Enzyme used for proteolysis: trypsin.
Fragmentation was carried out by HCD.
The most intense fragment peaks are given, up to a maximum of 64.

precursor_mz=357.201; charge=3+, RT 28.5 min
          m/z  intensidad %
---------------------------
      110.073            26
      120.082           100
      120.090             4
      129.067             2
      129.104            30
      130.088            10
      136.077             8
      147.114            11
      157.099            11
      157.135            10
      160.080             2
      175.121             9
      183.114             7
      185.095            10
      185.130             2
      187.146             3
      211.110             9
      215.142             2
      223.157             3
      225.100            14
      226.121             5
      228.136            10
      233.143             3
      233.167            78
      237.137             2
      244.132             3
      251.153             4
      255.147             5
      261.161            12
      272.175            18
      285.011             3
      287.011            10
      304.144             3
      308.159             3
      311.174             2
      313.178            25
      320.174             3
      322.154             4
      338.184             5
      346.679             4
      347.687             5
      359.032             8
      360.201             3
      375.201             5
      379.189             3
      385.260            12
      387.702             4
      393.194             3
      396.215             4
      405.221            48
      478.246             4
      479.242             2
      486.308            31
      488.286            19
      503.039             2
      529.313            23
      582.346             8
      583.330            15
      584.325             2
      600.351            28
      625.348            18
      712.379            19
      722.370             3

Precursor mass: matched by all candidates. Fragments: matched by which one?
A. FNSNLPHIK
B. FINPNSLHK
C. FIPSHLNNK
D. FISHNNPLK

Candidate C: FIPSHLNNK.

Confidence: near certain
Explained peaks: 147.114 y1; 375.201 y3; 488.286 y4; 625.348 y5; 313.178 y5^2+; 712.379 y6; 261.161 b2; 405.221 b7^2+; 129.104 y1-18; 130.088 y1-17; 244.132 y2-17; 347.687 y6-18^2+; 396.215 b7-18^2+; 233.167 a2; 157.099 internal PS-28; 185.095 internal PS; 223.157 internal HL-28; 225.100 internal SH; 228.136 internal LN; 251.153 internal HL; 304.144 internal PSH-18; 320.174 internal SHL-18; 322.154 internal PSH; 338.184 internal SHL; 479.242 internal HLNN; 110.073 H immonium; 120.082 F immonium